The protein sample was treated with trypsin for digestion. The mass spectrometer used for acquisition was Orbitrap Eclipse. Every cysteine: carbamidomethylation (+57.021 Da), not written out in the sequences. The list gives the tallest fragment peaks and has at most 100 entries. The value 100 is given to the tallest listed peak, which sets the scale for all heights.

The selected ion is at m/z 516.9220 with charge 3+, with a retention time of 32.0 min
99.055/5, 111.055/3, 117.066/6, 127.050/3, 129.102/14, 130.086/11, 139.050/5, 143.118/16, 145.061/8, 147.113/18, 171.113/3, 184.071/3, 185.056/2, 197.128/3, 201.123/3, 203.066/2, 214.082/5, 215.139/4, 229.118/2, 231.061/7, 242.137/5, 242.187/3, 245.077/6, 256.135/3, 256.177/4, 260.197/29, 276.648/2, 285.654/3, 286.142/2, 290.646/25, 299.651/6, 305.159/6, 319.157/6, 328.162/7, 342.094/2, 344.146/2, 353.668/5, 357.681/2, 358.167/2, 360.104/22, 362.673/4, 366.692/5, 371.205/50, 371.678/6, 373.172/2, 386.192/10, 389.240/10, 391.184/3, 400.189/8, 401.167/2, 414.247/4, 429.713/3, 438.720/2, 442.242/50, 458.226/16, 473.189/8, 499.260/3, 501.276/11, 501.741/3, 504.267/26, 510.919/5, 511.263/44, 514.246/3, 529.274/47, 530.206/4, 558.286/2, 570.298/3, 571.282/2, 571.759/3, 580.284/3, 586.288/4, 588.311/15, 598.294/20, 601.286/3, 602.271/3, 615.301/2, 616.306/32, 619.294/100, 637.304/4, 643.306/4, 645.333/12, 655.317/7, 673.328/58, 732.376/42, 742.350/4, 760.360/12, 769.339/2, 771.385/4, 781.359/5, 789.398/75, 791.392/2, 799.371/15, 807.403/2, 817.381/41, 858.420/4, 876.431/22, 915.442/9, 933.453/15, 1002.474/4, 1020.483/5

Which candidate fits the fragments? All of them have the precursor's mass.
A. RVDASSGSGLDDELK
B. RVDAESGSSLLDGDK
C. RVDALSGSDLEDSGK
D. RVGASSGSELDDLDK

Candidate A: RVDASSGSGLDDELK.

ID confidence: near certain
Peak annotations: 117.066 internal-SG-CO; 127.050 internal-SG-H2O; 129.102 y(1)-H2O; 130.086 y(1)-NH3; 143.118 internal-GL-CO; 145.061 internal-SG; 147.113 y(1); 171.113 internal-GL; 201.123 internal-LD-CO; 203.066 internal-DD-CO; 229.118 internal-LD; 231.061 internal-DD; 242.187 y(2)-H2O; 245.077 internal-DE; 256.135 b(5)-H2O^2; 256.177 b(2); 260.197 y(2); 286.142 internal-VDA; 299.651 b(6)-H2O^2; 328.162 b(7)-H2O^2; 342.094 internal-DDE-H2O; 344.146 internal-LDD; 360.104 internal-DDE; 366.692 y(6)^2; 371.205 b(3); 371.678 b(8)-H2O^2; 373.172 internal-VDAS; 389.240 y(3); 400.189 b(9)-H2O^2; 401.167 internal-GLDD; 414.247 a(4); 429.713 y(8)-H2O^2; 438.720 y(8)^2; 442.242 b(4); 458.226 y(9)-H2O^2; 473.189 internal-LDDE; 501.276 a(5); 501.741 y(10)-H2O^2; 504.267 y(4); 510.919 prec-H2O^3; 511.263 b(5)-H2O; 514.246 b(11)-H2O^2; 529.274 b(5); 571.759 b(12)-H2O^2; 588.311 a(6); 598.294 b(6)-H2O; 601.286 y(5)-H2O; 602.271 y(5)-NH3; 616.306 b(6); 619.294 y(5); 645.333 a(7); 655.317 b(7)-H2O; 673.328 b(7); 732.376 y(6); 742.350 b(8)-H2O; 760.360 b(8); 771.385 y(7)-H2O; 789.398 y(7); 799.371 b(9)-H2O; 817.381 b(9); 858.420 y(8)-H2O; 876.431 y(8); 915.442 y(9)-H2O; 933.453 y(9); 1002.474 y(10)-H2O; 1020.483 y(10)